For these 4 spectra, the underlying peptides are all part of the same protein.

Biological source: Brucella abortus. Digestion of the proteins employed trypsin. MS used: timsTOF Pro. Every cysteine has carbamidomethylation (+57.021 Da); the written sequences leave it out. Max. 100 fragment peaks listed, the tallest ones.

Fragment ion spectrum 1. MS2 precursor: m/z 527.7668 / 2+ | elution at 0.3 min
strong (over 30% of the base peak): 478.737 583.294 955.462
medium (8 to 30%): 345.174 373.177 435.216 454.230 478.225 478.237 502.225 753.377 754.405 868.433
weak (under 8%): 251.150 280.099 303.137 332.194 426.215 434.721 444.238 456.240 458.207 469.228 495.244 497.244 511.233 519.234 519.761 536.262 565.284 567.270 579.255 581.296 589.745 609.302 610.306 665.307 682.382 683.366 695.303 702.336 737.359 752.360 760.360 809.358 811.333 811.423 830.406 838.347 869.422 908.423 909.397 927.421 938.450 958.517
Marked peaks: 332.194 (y4), 373.177 (b4), 434.721 (y9 2+), 454.230 (b5-H2O), 469.228 (y10-H2O 2+), 478.237 (y10 2+), 583.294 (y6), 609.302 (b6), 868.433 (y9), 908.423 (b10), 938.450 (y10-NH3), 955.462 (y10)
Match: VSDAVHNAGGK
ID confidence: 0.99

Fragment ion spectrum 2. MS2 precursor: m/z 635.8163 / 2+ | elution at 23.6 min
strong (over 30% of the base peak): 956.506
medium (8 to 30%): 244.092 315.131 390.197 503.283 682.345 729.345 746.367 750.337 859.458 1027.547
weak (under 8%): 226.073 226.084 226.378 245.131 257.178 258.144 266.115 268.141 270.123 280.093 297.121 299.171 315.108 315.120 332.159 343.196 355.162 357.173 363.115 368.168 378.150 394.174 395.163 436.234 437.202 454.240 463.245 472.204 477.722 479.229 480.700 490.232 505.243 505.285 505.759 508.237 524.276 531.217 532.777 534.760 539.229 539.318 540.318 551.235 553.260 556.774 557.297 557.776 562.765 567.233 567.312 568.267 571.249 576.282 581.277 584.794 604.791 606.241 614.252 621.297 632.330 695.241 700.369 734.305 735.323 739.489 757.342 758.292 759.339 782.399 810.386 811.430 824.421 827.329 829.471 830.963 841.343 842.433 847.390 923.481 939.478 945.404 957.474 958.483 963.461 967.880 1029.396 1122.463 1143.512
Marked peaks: 226.084 (b2-H2O), 244.092 (b2), 258.144 (y2-NH3), 297.121 (b3-H2O), 315.131 (b3), 390.197 (y3), 394.174 (b4-H2O), 395.163 (b4-NH3), 472.204 (internal NELD), 503.283 (y4), 505.759 (y9-NH3 2+), 508.237 (b5-NH3), 567.312 (internal PLNEL), 621.297 (b6-H2O), 632.330 (y5), 682.345 (internal PLNELD), 729.345 (y6-NH3), 746.367 (y6), 750.337 (b7-H2O), 842.433 (y7-NH3), 859.458 (y7), 939.478 (y8-NH3), 956.506 (y8), 1027.547 (y9)
Match: ENAPLNELDQK
ID confidence: 0.99

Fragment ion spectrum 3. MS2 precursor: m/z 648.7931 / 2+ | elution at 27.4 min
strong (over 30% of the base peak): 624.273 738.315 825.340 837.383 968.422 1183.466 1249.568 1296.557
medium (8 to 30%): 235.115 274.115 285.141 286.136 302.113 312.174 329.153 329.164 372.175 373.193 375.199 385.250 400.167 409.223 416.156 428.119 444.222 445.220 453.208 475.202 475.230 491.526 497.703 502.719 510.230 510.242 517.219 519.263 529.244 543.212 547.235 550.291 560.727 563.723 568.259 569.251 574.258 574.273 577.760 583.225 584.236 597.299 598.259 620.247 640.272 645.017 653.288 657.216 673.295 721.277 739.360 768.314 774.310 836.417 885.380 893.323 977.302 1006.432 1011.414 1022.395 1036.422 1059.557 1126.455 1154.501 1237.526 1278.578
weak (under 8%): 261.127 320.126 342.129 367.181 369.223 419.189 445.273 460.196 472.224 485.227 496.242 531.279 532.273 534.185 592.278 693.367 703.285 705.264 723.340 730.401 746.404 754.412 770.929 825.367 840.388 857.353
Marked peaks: 453.208 (y3), 460.196 (b4), 510.230 (y4), 577.760 (y9 2+), 624.273 (y5), 640.272 (precursor-NH3 2+), 738.315 (y6), 837.383 (y7), 968.422 (y8), 1154.501 (y9)
Match: AAWMVNNGYDR
ID confidence: 0.99
Likely interfering peptide: IGDWGDEDYAR (2+), giving 286.136 (b3), 653.288 (y5), 768.314 (y6), 825.340 (y7), 1011.414 (y8), 1183.466 (y10)

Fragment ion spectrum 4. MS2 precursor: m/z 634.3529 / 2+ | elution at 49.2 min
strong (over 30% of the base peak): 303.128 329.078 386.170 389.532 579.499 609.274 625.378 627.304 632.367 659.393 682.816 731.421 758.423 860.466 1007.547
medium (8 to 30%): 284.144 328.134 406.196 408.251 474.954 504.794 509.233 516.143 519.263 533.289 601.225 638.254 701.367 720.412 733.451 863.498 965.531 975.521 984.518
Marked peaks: 519.263 (b4-H2O), 533.289 (y5), 632.367 (y6), 731.421 (y7), 860.466 (y8), 1007.547 (y9)
Match: FLFEVVDAVTK
ID confidence: 0.99

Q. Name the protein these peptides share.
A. Oxidoreductase, FMN-binding (BruAb2_0331, Q579C2).

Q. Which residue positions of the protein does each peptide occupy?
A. VSDAVHNAGGK (83-93), FLFEVVDAVTK (211-221), AAWMVNNGYDR (301-311), ENAPLNELDQK (344-354).

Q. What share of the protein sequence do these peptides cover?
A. Coverage by residue: 44 of 371 (12%).